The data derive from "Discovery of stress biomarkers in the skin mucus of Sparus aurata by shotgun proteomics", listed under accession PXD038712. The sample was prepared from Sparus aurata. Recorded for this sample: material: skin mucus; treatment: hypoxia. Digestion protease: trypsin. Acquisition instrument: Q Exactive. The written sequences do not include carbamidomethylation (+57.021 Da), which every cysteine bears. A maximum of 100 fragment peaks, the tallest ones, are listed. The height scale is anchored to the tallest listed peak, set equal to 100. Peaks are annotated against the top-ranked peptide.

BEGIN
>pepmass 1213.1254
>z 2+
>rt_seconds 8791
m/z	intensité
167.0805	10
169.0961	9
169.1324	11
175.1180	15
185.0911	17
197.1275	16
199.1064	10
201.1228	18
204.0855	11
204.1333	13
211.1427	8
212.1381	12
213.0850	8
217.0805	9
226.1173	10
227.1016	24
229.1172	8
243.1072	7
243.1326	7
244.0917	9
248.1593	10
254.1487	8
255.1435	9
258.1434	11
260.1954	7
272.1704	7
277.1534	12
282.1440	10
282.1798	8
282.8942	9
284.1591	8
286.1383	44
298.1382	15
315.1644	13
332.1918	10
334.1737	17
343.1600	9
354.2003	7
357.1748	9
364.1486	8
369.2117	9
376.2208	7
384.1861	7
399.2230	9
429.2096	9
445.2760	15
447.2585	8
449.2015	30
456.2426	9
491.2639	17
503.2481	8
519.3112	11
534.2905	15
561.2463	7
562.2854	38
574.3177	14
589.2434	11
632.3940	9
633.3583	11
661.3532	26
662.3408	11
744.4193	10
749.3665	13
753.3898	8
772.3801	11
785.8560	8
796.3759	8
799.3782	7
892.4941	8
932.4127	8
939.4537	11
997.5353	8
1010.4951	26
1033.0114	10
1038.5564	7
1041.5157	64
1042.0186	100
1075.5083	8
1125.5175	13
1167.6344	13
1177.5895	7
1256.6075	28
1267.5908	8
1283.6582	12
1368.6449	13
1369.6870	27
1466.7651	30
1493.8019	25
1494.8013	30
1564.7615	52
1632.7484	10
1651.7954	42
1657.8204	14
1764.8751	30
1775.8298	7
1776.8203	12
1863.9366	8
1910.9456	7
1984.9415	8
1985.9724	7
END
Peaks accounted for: 491.2639 is y4, 753.3898 is y6, 939.4537 is y8, 1010.4951 is y9, 1125.5175 is y10, 1267.5908 is y12, 1368.6449 is y13, 1564.7615 is y15, 1651.7954 is y16, 1764.8751 is y17, 1863.9366 is y18, 286.1383 is b3, 449.2015 is b4, 562.2854 is b5, 661.3532 is b6, 201.1228 is y2-17, 258.1434 is a3, 534.2905 is a5, 633.3583 is a6, 244.0917 is int(DAG), 284.1591 is int(SPV), 334.1737 is int(GLY), 369.2117 is int(PVTA), 376.2208 is int(YLV), 447.2585 is int(GLYL)
Shortlist:
#1 DGLYLVISPVTAADAGEYVCLAK: 99%
Chemical formula: C109H173N25O35S
Calculated monoisotopic mass: 2424.2247 Da
Error: +4.8 ppm
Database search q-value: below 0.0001
From protein: Serpin peptidase inhibitor, clade G (C1 inhibitor), member 1 (serping1, A0A671X2S7)